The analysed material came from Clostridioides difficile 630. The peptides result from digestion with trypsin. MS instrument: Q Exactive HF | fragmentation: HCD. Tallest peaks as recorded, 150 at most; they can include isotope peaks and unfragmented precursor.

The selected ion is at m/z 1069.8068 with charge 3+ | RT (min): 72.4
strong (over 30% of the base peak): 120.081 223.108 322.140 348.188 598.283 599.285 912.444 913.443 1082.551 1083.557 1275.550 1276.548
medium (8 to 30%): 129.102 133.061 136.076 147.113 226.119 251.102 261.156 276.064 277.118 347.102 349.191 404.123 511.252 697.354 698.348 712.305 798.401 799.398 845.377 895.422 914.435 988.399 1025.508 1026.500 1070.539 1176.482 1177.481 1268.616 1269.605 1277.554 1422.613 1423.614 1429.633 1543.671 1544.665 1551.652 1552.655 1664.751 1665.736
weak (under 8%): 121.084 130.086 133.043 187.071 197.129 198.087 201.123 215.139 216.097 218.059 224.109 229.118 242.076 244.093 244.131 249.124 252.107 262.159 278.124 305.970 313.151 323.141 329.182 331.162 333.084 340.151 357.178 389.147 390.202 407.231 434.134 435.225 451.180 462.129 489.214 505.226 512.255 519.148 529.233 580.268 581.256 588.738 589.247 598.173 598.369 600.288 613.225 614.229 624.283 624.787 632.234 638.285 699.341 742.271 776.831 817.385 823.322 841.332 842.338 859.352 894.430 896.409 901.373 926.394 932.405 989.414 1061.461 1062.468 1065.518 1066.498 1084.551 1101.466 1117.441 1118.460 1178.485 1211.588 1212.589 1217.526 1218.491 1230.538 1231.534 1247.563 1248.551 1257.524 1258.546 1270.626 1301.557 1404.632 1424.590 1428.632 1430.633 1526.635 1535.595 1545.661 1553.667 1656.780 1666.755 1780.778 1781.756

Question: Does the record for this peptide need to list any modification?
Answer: Yes, the peptide has carbamidomethylation on C17.

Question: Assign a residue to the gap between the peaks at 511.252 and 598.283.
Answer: The residue mass of serine (S) is 87.032, which matches the gap of 87.031.

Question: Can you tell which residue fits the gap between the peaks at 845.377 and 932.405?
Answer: Taking the difference yields 87.028, in agreement with serine (S), residue mass 87.032.

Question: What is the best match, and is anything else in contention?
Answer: SYAIESGHSEDVFEIDC(cam)GEGINTVSYSNK, probability 0.99

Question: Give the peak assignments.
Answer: 147.11 = y1, 261.16 = y2, 348.19 = y3, 511.25 = y4, 598.28 = y5, 697.35 = y6, 798.40 = y7, 912.44 = y8, 1082.55 = y10, 1211.59 = y11, 1268.62 = y12, 1428.63 = y13, 1543.67 = y14, 251.10 = b2, 322.14 = b3, 435.23 = b4, 845.38 = b8, 932.41 = b9, 1061.46 = b10, 1176.48 = b11, 588.74 = b11^2, 1275.55 = b12, 638.29 = b12^2, 1422.61 = b13, 1551.65 = b14, 1664.75 = b15, 129.10 = y1-H2O, 130.09 = y1-NH3, 244.13 = y2-NH3, 331.16 = y3-NH3, 580.27 = y5-H2O, 581.26 = y5-NH3, 894.43 = y8-H2O, 895.42 = y8-NH3, 1065.52 = y10-NH3, 1526.64 = y14-NH3, 1257.52 = b12-H2O, 223.11 = a2, 407.23 = a4, 817.39 = a8, 1247.56 = a12, 187.07 = int. GE, 198.09 = int. NT-H2O, 201.12 = int. TV, 216.10 = int. NT, 218.06 = int. C(cam)G, 229.12 = int. ID, 244.09 = int. GEG, 249.12 = int. FE-CO, 276.06 = int. DC(cam), 277.12 = int. FE, 329.18 = int. INT, 333.08 = int. DC(cam)G, 347.10 = int. C(cam)GE, 357.18 = int. GEGI, 389.15 = int. IDC(cam), 390.20 = int. FEI, 404.12 = int. C(cam)GEG, 462.13 = int. DC(cam)GE, 505.23 = int. FEID, 120.08 = Imm-F, 133.04 = Imm-C(cam), 136.08 = Imm-Y, 121.08 = Imm-F isotope, 224.11 = a2 isotope, 252.11 = b2 isotope, 262.16 = y2 isotope, 278.12 = int. FE isotope, 323.14 = b3 isotope, 349.19 = y3 isotope, 512.26 = y4 isotope, 599.29 = y5 isotope, 600.29 = y5 2nd isotope, 799.40 = y7 isotope, 913.44 = y8 isotope, 1062.47 = b10 isotope, 1083.56 = y10 isotope, 1084.55 = y10 2nd isotope, 1177.48 = b11 isotope, 1178.49 = b11 2nd isotope, 1212.59 = y11 isotope, 1276.55 = b12 isotope, 1277.55 = b12 2nd isotope, 1423.61 = b13 isotope, 1429.63 = y13 isotope, 1430.63 = y13 2nd isotope, 1544.67 = y14 isotope, 1545.66 = y14 2nd isotope, 1552.66 = b14 isotope, 1553.67 = b14 2nd isotope

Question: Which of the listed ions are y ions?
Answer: y1, y2, y3, y4, y5, y6, y7, y8, y10, y11, y12, y13 and y14.

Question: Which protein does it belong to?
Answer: Pyridoxal phosphate-dependent transferase (CD630_25020, Q182I8), residues 16 to 44.

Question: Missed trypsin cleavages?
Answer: No site was missed.